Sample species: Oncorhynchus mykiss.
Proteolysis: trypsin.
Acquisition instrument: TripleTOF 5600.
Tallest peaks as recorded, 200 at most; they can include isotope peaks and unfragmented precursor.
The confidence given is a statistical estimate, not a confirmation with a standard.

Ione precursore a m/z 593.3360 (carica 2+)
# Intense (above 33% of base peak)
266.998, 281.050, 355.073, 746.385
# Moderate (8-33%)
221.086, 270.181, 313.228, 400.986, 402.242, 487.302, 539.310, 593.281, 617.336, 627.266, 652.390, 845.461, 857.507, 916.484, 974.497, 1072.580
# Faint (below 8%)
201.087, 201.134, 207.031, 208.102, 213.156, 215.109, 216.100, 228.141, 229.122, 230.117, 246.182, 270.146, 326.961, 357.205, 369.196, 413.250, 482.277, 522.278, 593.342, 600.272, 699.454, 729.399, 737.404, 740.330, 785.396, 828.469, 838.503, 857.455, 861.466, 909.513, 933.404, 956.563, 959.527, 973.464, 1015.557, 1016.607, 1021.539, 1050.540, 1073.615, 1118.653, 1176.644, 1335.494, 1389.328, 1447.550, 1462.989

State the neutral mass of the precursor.
1184.657 Da [(m/z − 1.00728) × 2].

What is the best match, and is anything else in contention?
IGVAVEGWQVK
How sure: firm

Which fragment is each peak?
y2 = 246.182, y5 = 617.336, y6 = 746.385, y7 = 845.461, y8 = 916.484, y9 = 1015.557, y10 = 1072.580, b3 = 270.181, b10-H2O = 1021.539

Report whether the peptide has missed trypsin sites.
The peptide contains none.

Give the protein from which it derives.
Jacalin-type lectin domain-containing protein (LOC110492680, A0A8C7PGJ5), residues 30 to 40; it is shared, with other genes numbering 4.